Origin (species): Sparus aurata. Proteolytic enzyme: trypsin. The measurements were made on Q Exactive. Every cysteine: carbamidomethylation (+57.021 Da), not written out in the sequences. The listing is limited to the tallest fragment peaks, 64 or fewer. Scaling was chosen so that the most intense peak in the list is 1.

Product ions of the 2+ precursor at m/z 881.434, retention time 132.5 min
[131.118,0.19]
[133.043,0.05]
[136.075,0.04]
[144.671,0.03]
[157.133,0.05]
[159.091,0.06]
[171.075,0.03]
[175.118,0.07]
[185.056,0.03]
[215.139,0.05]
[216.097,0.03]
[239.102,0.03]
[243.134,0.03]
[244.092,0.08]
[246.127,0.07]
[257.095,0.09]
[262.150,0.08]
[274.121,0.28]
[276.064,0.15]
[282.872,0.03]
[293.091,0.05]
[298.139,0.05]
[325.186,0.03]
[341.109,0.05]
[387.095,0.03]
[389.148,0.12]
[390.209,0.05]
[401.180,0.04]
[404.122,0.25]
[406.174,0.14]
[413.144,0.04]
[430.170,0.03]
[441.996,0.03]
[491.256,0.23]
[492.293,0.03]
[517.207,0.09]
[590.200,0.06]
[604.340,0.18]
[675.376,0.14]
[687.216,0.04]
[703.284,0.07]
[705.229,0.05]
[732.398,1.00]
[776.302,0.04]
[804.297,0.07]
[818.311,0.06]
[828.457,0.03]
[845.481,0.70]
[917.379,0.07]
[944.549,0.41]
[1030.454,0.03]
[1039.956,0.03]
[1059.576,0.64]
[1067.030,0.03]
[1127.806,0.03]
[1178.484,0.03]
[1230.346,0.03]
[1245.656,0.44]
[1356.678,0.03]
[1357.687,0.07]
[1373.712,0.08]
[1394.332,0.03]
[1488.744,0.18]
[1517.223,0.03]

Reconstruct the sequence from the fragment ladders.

For the precursor at m/z 881.434 in charge state 2+, the neutral mass is 1760.853 Da.

Stepping through the y ions from the C-terminus, beginning from water plus a proton (19.018):
y1 175.118: +156.100 = R
y2 262.150: +87.032 = S
y3 390.209: +128.059 = Q
y4 491.256: +101.047 = T
y5 604.340: +113.084 = L/I
y6 675.376: +71.036 = A
y7 732.398: +57.022 = G
y8 845.481: +113.083 = L/I
y9 944.549: +99.068 = V
y10 1059.576: +115.027 = D
y11 1245.656: +186.080 = W
y12 1373.712: +128.056 = Q
y13 1488.744: +115.032 = D
MH+ exceeds the last y ion by 273.12, corresponding to a gap that could be C(+57.02) + L/I, or S + W

b ladder from the N-terminus, baseline proton = 1.007:
b2 274.121: +273.114 = a gap that could be C(+57.02) + L/I, or S + W
b3 389.148: +115.027 = D
b4 517.207: +128.059 = Q
b5 703.284: +186.077 = W
b6 818.311: +115.027 = D
b7 917.379: +99.068 = V
b8 1030.454: +113.075 = L/I

From these steps alone: [273.114 Da]DQWDVLGALTQSR. Leu and Ile weigh the same, so both are written L.

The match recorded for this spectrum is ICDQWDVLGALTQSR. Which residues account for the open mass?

Gap 273.114 -> IC(+57.02) (273.115)
Calculated mass 1760.852 Da; observed 1760.853 Da.

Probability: 99%
Peak identities: imm(C(cam)) at 133.04 | imm(W) at 159.09 | y(1) at 175.12 | internal LT at 215.14 | internal QS at 216.10 | internal DQ at 244.09 | a(2) at 246.13 | y(2) at 262.15 | b(2) at 274.12 | internal CD at 276.06 | b(3) at 389.15 | y(3) at 390.21 | internal WDV at 401.18 | internal CDQ at 404.12 | internal DQW at 430.17 | y(4) at 491.26 | b(4) at 517.21 | internal CDQW at 590.20 | y(5) at 604.34 | y(6) at 675.38 | b(5) at 703.28 | y(7) at 732.40 | b(6) at 818.31 | y(8)-NH3 at 828.46 | y(8) at 845.48 | b(7) at 917.38 | y(9) at 944.55 | b(8) at 1030.45 | y(10) at 1059.58 | y(11) at 1245.66 | y(12)-NH3 at 1356.68 | y(12) at 1373.71 | y(13) at 1488.74